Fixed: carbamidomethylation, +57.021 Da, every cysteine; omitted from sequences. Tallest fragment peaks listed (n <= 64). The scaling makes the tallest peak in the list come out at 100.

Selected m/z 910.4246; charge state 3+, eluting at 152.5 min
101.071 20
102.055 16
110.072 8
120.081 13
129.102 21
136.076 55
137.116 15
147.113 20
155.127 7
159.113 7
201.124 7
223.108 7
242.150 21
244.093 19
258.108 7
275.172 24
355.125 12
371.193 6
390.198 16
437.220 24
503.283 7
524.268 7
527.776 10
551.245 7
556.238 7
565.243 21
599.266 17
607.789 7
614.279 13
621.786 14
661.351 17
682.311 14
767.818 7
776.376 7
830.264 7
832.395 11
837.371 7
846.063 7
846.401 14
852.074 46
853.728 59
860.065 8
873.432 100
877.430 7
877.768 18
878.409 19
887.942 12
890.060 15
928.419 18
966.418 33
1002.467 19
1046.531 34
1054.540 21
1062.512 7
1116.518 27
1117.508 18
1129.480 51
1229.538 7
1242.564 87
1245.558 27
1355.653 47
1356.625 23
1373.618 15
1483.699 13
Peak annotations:
147.113,y1 +K
275.172,y2 +Q
390.198,y3 +D
503.283,y4 +L
661.351,y6 +GT
776.376,y7 +D
873.432,y8 +P
437.220,y8(2+)
1002.467,y9 +E
1116.518,y10 +N
1245.558,y11 +E
1373.618,y12 +Q
837.371,b7
966.418,b8 +E
1129.480,b9 +Y
565.243,b9(2+)
1242.564,b10 +L
621.786,b10(2+)
1355.653,b11 +L
1483.699,b12 +Q
928.419,b15(2+) +ENE
129.102,y1-18
614.279,y11-18(2+)
556.238,b9-18(2+)
223.108,a2
242.150,LQ internal
244.093,EN internal
258.108,QE internal
371.193,LQE internal
599.266,PDGTLD internal
101.071,immonium Q
102.055,immonium E
136.076,immonium Y
ID: SYIDRDSEYLLQENEPDGTLDQK as its M+1 isotope
Assignment confidence: 0.90
PTMs: none
Explained intensity: 64%
Protein: ATP-dependent DNA/RNA helicase DHX36 (DHX36, Q9H2U1)
Protein positions: 161-183
Protein's organism: Homo sapiens
Residues the ladder does not order: S1-S7, G18-T19

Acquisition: The sample was prepared from Homo sapiens. The proteins were cleaved with trypsin. Fragmentation by HCD.